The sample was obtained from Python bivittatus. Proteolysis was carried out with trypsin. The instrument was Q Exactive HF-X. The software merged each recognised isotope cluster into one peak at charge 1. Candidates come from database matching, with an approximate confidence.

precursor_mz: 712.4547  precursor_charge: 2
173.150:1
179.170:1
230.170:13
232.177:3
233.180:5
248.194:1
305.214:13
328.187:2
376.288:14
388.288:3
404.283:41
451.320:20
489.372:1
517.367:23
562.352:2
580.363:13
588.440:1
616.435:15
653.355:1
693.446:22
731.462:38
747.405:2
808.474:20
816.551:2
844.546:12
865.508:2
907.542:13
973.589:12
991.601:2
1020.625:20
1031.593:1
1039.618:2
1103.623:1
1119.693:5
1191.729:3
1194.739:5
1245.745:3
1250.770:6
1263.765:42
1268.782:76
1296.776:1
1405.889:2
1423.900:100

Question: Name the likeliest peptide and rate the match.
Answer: (tmtpro)-VLVDIEK(tmtpro) [high, 99%]

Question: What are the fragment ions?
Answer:
305.214,whole tag
328.187,internal LVD
376.288,a1
404.283,b1
451.320,y1
489.372,a2
517.367,b2
562.352,y2-H2O
580.363,y2
588.440,a3
616.435,b3
693.446,y3
731.462,b4
808.474,y4
816.551,a5
844.546,b5
907.542,y5
973.589,b6
1020.625,y6
1423.900,p